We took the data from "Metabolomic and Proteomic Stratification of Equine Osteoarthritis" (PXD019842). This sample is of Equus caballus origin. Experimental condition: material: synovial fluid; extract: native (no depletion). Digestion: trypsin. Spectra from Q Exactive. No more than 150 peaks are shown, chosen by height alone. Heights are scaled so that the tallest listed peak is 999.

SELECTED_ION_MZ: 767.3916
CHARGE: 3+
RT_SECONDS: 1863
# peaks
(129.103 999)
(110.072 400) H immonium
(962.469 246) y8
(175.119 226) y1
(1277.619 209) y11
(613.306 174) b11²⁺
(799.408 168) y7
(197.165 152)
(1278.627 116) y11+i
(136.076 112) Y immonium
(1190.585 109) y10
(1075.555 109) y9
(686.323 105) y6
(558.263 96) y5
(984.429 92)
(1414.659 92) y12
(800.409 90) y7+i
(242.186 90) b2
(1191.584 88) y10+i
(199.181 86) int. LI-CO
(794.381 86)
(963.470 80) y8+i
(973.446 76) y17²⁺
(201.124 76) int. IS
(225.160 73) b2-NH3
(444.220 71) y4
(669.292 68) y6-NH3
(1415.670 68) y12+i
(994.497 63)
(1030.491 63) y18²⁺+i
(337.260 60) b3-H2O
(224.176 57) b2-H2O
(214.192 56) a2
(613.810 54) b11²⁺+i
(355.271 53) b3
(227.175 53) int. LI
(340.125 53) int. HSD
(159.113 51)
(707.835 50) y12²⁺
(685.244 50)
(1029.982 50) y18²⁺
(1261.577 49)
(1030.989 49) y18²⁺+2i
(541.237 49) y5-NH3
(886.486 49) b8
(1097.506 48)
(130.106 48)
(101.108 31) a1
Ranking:
- KLISVDTEHSDIYLQNGPDR 0.99
Mass error: +3.7 ppm
Bonds covered: 12 of 19
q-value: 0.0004
Source protein: Ceruloplasmin (CP, F6PQ46)
Location: 42-61
Neutral mass: 2299.153 Da
Order not fixed by the main ion series: K1-L2, S4-E8, G17-D19